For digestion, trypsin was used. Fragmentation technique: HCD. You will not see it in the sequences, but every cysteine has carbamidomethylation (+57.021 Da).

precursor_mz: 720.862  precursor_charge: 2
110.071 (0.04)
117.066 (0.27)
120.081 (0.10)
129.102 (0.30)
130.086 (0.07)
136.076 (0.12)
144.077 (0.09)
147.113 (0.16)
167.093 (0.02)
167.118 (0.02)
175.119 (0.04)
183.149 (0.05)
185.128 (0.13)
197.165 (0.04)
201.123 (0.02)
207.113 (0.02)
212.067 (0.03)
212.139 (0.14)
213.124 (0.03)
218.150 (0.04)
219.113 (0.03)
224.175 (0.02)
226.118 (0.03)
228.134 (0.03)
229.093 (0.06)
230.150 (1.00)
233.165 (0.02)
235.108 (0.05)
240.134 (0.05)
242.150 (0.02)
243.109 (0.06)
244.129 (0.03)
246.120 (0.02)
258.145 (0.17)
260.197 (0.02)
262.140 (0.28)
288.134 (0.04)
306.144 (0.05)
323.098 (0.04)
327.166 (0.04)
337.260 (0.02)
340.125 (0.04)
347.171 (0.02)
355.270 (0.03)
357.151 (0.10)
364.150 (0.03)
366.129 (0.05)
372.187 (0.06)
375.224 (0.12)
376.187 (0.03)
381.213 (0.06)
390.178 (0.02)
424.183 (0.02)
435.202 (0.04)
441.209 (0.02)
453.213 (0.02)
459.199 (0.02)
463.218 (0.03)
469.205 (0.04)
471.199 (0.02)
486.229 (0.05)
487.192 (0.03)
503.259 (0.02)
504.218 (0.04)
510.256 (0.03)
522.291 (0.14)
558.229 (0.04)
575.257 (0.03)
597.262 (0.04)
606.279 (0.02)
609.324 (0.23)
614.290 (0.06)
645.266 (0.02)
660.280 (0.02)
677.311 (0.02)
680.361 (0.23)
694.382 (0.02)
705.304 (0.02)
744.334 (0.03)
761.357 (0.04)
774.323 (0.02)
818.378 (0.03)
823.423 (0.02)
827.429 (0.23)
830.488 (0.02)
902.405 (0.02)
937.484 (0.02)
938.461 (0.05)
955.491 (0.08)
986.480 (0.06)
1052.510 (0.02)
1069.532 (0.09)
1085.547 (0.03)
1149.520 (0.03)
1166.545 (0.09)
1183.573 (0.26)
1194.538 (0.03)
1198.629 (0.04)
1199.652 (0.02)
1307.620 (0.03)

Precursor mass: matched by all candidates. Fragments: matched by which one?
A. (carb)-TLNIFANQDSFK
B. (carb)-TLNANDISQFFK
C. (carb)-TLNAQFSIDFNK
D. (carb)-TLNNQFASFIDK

Answer: D

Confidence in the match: 99%
Peaks accounted for: a1 (117.066), Imm-F (120.081), y1-H2O (129.102), y1-NH3 (130.086), y1 (147.113), SF-CO internal (207.113), FA internal (219.113), LN internal (228.134), NN internal (229.093), a2 (230.150), SF internal (235.108), b2-H2O (240.134), NQ internal (243.109), y2-H2O (244.129), b2 (258.145), y2 (262.140), FAS-H2O internal (288.134), FAS internal (306.144), QFA internal (347.171), NNQ internal (357.151), b3 (372.187), y3 (375.224), FID internal (376.187), NQF internal (390.178), FASF internal (453.213), SFID internal (463.218), b4-NH3 (469.205), b4 (486.229), NNQF internal (504.218), y4 (522.291), b5-NH3 (597.262), y5 (609.324), b5 (614.290), y6 (680.361), b6-NH3 (744.334), b6 (761.357), y7 (827.429), b8-NH3 (902.405), y8-H2O (937.484), y8-NH3 (938.461), y8 (955.491), y9-NH3 (1052.510), y9 (1069.532), y10-NH3 (1166.545), y10 (1183.573)